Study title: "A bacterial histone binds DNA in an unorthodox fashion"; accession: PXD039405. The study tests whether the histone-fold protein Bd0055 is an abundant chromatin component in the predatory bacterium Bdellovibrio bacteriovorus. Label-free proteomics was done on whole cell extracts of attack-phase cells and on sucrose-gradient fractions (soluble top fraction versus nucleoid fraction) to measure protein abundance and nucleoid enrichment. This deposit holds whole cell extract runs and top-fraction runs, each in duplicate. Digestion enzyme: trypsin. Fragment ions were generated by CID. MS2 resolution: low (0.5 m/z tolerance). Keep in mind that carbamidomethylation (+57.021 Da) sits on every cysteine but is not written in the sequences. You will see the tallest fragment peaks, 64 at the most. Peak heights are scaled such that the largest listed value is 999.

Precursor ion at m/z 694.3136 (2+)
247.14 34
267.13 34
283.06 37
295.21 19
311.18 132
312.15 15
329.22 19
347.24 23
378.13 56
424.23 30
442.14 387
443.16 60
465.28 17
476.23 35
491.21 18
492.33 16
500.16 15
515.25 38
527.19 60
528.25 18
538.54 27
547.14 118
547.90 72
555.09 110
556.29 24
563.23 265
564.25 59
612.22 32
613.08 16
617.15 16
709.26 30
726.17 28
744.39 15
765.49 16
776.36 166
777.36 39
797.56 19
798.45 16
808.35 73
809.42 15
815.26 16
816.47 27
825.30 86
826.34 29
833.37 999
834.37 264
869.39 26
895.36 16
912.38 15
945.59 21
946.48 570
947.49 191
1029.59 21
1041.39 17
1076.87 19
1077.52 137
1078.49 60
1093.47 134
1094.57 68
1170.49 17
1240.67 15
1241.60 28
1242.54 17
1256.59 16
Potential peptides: {"MYM[Oxidation]IGNVSEEAK": "65%", "M[Oxidation]YMIGNVSEEAK": "35%"}
Localization is not certain.
Species: Bdellovibrio bacteriovorus
Peak labels (best match): y8 833.37, y9 946.48, b3 442.14, y5 563.23, y8 iso1 834.37, y9 iso1 947.49, y7 776.36, y10 1093.47, y10^2 547.14, b4 555.09, b7 825.30, b7-17 808.35, y10 iso1 1094.57, a4 527.19, b3 iso1 443.16, y5 iso1 564.25, y7 iso1 777.36, y4 476.23, a2 267.13, b5 612.22, b6-17 709.26, b3-18 424.23, b7 iso1 826.34, b6 726.17, b11 1241.60, y8-17 816.47, y3 347.24, b9 1041.39, b10 1170.49, b11 iso1 1242.54, b5 iso1 613.08, b7-17 iso1 809.42, b8 912.38